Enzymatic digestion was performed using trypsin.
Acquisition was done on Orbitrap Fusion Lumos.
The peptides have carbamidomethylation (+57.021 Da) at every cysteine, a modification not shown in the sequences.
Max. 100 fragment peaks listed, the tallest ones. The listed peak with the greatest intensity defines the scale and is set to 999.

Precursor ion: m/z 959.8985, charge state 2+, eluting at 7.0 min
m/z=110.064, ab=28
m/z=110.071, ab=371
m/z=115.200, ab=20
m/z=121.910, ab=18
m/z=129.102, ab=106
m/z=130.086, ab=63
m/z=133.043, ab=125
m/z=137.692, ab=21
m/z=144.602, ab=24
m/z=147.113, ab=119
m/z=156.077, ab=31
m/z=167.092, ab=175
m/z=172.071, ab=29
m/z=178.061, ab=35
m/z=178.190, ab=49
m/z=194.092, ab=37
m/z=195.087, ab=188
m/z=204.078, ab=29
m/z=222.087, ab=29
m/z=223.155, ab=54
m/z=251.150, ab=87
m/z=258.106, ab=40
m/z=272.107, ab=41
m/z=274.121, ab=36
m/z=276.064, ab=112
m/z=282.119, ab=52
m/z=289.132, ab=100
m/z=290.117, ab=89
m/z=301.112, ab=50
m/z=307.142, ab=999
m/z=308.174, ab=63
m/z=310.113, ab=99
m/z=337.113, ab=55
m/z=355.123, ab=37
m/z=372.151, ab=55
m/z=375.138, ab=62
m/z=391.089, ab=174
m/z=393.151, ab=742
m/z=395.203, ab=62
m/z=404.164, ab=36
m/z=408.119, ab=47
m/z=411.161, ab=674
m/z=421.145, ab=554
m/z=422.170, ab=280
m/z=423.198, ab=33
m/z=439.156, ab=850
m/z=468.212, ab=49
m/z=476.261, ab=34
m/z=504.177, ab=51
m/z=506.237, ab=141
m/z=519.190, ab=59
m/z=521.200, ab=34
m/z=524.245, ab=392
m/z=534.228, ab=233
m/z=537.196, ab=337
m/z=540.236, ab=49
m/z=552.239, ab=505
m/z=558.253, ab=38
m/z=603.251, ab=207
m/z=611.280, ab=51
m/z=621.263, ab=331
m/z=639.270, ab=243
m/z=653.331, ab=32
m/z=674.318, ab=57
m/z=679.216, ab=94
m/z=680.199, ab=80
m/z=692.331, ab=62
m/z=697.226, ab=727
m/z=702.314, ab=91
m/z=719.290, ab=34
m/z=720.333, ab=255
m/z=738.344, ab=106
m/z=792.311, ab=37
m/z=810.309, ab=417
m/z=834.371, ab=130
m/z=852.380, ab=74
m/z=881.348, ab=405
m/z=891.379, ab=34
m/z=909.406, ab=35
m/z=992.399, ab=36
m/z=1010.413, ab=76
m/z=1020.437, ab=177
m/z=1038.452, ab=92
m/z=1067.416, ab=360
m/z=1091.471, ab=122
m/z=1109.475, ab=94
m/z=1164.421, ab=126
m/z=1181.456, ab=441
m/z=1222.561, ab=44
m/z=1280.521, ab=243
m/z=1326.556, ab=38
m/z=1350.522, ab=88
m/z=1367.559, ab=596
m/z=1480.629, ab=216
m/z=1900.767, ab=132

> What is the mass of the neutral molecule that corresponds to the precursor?
1917.782 Da, the result of (m/z minus 1.00728) times 2.

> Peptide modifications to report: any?
No, there is none to report.

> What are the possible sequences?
{"EDGHLSVNGEALCDDCK": "99%"}

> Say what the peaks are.
110.071	imm. H
129.102	y1-H2O
130.086	y1-NH3
133.043	imm. C(cam)
147.113	y1
167.092	internal GH-CO
172.071	internal NG
195.087	internal GH
223.155	internal HL-CO
251.150	internal HL
258.106	internal GEA
274.121	internal LC
276.064	internal CD
289.132	y2-H2O
290.117	y2-NH3
301.112	internal NGE
307.142	y2
310.113	internal DGH
372.151	internal NGEA
391.089	internal CDD
395.203	internal GHLS
404.164	y3-H2O
411.161	a4
421.145	b4-H2O
422.170	y3
423.198	internal DGHL
439.156	b4
504.177	internal LCDD
519.190	y4-H2O
524.245	a5
534.228	b5-H2O
537.196	y4
552.239	b5
611.280	a6
621.263	b6-H2O
639.270	b6
679.216	y5-H2O
680.199	y5-NH3
697.226	y5
720.333	b7-H2O
738.344	b7
792.311	y6-H2O
810.309	y6
834.371	b8-H2O
852.380	b8
881.348	y7
891.379	b9-H2O
909.406	b9
1020.437	b10-H2O
1038.452	b10
1067.416	y9
1091.471	b11-H2O
1109.475	b11
1164.421	y10-NH3
1181.456	y10
1222.561	b12
1280.521	y11
1350.522	y12-NH3
1367.559	y12
1480.629	y13

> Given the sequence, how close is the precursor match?
By calculation the m/z is 959.8989, which means an error of -0.4 ppm.

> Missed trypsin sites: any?
No site was missed.

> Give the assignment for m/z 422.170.
It is y3 at m/z 422.170: the last 3 residues (DCK), charge 1+.